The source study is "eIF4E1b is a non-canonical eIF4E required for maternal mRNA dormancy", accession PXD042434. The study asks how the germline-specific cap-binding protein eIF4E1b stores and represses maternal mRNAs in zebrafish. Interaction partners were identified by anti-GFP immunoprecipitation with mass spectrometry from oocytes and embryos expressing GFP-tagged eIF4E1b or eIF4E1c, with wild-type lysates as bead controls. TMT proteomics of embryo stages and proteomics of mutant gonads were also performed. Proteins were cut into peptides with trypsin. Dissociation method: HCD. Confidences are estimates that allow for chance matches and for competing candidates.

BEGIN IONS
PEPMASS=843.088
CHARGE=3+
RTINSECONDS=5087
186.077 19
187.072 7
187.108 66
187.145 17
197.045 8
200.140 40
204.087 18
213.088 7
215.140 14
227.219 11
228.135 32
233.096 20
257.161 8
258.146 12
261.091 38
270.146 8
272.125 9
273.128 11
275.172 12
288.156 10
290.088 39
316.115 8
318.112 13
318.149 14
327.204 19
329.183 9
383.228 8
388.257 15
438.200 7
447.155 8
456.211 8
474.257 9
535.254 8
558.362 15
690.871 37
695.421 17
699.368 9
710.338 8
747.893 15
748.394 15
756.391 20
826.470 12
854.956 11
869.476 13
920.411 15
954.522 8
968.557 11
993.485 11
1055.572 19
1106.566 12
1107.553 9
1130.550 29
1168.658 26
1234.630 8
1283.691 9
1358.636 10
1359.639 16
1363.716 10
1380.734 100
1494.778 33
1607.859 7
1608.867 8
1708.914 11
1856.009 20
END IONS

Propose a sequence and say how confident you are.
SVMEGESVTLNPDLTQMHGIIQK
Match confidence: secure

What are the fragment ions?
internal EG 187.072; b2 187.108; internal TL-28 187.145; internal LN-28 200.140; internal PD 213.088; internal TL 215.140; internal LN 228.135; internal ME-28 233.096; y2-18 257.161; y2-17 258.146; internal ME 261.091; internal SVT-18 270.146; y2 275.172; internal SVT 288.156; internal EGE 316.115; internal MEG 318.112; b3 318.149; internal TLN 329.183; y3 388.257; internal MEGE 447.155; y5 558.362; y12(2+) 690.871; y6 695.421; y13(2+) 747.893; y13(2+) 13C 748.394; y7 826.470; y15(2+) 854.956; b9 920.411; y8 954.522; y9 1055.572; y10 1168.658; y11 1283.691; y12-17 1363.716; y12 1380.734; y13 1494.778; y14 1607.859; y14 13C 1608.867; y15 1708.914

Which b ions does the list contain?
b2, b3 and b9.

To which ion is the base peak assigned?
Peak m/z 1380.734 -> y12: the last 12 residues (PDLTQMHGIIQK), charge 1+.